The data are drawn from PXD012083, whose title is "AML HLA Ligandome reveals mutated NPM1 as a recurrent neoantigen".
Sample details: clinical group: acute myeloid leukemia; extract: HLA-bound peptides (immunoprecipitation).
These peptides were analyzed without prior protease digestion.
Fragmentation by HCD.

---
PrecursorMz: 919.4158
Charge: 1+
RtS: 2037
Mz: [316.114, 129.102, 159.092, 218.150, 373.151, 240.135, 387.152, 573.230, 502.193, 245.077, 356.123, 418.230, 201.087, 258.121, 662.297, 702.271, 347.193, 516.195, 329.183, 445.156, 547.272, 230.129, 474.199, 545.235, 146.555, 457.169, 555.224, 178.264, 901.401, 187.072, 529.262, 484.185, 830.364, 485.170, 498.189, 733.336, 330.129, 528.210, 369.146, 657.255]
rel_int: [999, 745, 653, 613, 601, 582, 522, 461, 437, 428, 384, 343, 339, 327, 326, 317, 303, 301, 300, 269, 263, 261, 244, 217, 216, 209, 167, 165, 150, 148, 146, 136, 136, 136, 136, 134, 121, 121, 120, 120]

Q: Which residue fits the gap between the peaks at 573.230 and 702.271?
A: The spacing of 129.041 matches glutamate (E), whose residue mass is 129.043.

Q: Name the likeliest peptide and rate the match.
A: WADEAEKA (almost certain, 99%)

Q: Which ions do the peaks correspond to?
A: immonium W at 159.092; int(AD) at 187.072; int(EA) at 201.087; y2 at 218.150; a2 at 230.129; int(DE) at 245.077; b2 at 258.121; int(ADE) at 316.114; y3-H2O at 329.183; int(EAE) at 330.129; y3 at 347.193; b3 at 373.151; int(ADEA) at 387.152; y4 at 418.230; int(DEAE) at 445.156; a4 at 474.199; b4-H2O at 484.185; b4 at 502.193; y5-H2O at 529.262; a5 at 545.235; y5 at 547.272; b5-H2O at 555.224; b5 at 573.230; y6 at 662.297; b6 at 702.271; y7 at 733.336; b7 at 830.364; parent-H2O at 901.401

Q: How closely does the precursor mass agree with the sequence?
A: The m/z calculates to 919.4156, so the error is +0.2 ppm.

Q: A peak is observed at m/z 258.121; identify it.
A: Ion b2 is the peak at m/z 258.121: the first 2 residues (WA), charge 1+.